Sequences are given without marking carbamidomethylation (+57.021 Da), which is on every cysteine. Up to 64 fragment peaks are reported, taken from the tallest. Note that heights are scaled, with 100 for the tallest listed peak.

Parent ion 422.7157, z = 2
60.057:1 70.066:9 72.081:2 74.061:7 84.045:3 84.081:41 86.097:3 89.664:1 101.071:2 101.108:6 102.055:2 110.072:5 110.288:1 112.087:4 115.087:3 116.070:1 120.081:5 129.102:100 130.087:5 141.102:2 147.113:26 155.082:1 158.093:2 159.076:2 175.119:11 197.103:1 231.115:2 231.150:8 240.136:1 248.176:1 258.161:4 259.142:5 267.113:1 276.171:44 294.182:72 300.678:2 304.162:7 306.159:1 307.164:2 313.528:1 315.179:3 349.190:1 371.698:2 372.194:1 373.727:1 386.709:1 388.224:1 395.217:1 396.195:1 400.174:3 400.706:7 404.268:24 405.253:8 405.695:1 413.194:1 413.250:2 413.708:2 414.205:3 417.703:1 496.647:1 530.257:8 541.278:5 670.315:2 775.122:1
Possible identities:
1) TGRPEER (0.90)
PTMs: none | Chemical formula: C33H57N13O13 | Monoisotopic mass: 843.4199 Da | Mass error: -3.6 ppm | Matched intensity: 15% | Bond coverage: 5 of 6 | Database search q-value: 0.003 | Protein match: Segment polarity protein dishevelled homolog DVL-2 (DVL2, O14641) | Location: 604-610 | Organism: Homo sapiens | Precursor neutral mass: 843.417 Da | Stretches of unproven order: P4-E5
Ion assignments: y1 (175.119), y2 (304.162), y4 (530.257), y6(2+) (372.194), b2 (159.076), b3 (315.179), b5 (541.278), b6 (670.315), y1-NH3 (158.093), a1 (74.061), precursor-H2O(2+) (413.708), precursor-NH3(2+) (414.205), immonium P (70.066), immonium E-H2O (84.045), immonium E (102.055), immonium R-NH3 (112.087)

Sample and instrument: The origin of the sample is Homo sapiens. The study examines how H3.3K27M oncohistones drive CREB5/ID1 expression to sustain stem-like states in diffuse intrinsic pontine glioma cells, and how CREB5 cooperates with BRG1. Flag-tag immunoprecipitation coupled with mass spectrometry was used to identify interaction partners of a Flag-tagged bait, compared with an empty-vector control. Protein cleavage by trypsin. Fragmentation by HCD; spectra measured on Q Exactive HF.